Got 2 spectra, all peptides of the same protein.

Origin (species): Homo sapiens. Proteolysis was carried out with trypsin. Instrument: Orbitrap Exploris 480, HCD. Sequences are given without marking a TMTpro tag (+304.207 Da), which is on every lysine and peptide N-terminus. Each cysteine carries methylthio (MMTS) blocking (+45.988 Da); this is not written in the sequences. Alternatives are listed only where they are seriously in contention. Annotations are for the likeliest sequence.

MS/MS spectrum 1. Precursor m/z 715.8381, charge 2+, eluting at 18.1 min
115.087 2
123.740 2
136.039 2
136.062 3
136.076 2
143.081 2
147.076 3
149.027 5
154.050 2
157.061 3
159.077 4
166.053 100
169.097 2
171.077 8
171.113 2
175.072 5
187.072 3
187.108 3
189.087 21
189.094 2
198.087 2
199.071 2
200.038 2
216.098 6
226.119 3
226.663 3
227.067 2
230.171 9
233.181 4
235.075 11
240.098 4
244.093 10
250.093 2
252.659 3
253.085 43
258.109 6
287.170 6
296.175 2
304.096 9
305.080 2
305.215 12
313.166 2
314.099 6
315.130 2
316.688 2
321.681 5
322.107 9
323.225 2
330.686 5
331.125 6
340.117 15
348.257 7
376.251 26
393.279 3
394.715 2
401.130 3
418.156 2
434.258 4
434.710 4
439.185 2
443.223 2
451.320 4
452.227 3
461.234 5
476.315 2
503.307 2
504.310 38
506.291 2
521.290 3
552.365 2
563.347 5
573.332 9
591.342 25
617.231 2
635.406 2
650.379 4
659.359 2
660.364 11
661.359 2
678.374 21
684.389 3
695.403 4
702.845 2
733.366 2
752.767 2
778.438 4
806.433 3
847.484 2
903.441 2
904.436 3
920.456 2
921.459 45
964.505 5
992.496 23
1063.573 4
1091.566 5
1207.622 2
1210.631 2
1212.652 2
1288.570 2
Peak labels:
166.053: y1
253.085: y2
340.117: y3
439.185: y4
376.251: b1
504.310: b2
591.342: b3
678.374: b4
806.433: b5
921.459: b6
992.496: b7
1091.566: b8
189.087: y2-CH4SO
235.075: y2-H2O
322.107: y3-H2O
573.332: b3-H2O
660.364: b4-H2O
903.441: b6-H2O
904.436: b6-NH3
348.257: a1
476.315: a2
563.347: a3
650.379: a4
778.438: a5
964.505: a7
1063.573: a8
147.076: internal-SS-CO
157.061: internal-SS-H2O
159.077: internal-DA-CO
169.097: internal-VS-H2O
171.113: internal-AV
175.072: internal-SS
187.072: internal-DA
187.108: internal-VS
198.087: internal-QS-H2O
216.098: internal-QS
244.093: internal-QD
315.130: internal-QDA
331.125: internal-SQD
418.156: internal-SSQD
305.215: tag ion
Top hit: AQSSQDAVSSM[Oxidation] - almost certain, 99%

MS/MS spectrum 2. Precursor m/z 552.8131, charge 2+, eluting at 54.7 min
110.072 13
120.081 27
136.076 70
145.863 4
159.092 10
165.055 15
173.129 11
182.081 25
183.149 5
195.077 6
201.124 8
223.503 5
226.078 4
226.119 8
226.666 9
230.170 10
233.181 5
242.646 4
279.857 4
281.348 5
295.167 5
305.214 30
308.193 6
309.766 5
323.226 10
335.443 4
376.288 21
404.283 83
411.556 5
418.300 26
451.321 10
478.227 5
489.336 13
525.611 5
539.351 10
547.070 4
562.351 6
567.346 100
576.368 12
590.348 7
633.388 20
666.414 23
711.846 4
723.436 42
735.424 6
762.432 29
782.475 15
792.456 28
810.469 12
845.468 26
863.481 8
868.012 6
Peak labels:
182.081: y1
295.167: y2
404.283: b1
567.346: b2
666.414: b3
723.436: b4
810.469: b5
792.456: b5-H2O
376.288: a1
539.351: a2
782.475: a5
173.129: internal-SI-CO
201.124: internal-SI
136.076: immonium Y
305.214: tag ion
Top hit: VYVGSIY - almost certain, 99%

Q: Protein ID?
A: Poly(U)-binding-splicing factor PUF60 (PUF60, Q9UHX1).

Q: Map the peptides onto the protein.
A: VYVGSIY (131-137), AQSSQDAVSSM (277-287).

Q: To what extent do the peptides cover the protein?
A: The covered part amounts to 18 of 559 residues (3%).